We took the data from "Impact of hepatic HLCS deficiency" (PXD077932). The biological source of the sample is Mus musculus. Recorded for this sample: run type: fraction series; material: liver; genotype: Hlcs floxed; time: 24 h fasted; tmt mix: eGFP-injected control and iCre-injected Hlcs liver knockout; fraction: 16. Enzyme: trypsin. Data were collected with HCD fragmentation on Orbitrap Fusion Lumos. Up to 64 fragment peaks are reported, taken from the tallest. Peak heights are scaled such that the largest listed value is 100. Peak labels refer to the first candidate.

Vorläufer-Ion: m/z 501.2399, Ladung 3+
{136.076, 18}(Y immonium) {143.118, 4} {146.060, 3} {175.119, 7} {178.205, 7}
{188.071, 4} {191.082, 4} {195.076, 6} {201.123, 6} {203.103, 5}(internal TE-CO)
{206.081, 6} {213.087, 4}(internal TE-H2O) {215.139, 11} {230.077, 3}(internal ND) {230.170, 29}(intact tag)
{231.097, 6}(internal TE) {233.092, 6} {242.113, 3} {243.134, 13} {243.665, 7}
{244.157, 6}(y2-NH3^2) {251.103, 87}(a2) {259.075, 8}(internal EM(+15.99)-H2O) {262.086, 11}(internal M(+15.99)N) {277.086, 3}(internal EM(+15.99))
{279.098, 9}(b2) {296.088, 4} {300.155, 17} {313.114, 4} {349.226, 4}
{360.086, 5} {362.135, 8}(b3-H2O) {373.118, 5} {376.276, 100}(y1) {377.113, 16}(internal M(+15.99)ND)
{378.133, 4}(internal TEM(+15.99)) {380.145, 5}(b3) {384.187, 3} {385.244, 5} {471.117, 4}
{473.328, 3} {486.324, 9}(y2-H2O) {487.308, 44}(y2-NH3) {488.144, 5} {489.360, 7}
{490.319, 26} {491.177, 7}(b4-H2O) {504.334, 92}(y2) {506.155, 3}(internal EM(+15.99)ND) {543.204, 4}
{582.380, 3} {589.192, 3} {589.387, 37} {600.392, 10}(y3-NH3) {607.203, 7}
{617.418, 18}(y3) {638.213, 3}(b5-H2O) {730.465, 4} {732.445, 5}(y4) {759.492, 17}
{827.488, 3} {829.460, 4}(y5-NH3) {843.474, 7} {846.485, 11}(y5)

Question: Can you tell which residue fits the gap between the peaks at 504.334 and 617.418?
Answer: gap=113.084; residue=leucine or isoleucine (L/I); residue mass=113.084

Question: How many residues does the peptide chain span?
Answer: Its length is 10 residues.

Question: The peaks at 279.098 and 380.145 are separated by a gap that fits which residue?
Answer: With a residue mass of 101.048, threonine (T) matches the gap of 101.047.

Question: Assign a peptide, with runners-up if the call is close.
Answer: DYTEM(+15.99)NDLQK(+229.16), probability 0.99

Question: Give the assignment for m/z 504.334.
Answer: It is y2 at m/z 504.334: the last 2 residues (QK), charge 1+.

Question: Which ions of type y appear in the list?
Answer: y1, y2, y3, y4 and y5.

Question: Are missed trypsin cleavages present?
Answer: No missed cleavages.

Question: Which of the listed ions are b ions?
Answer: b2 and b3.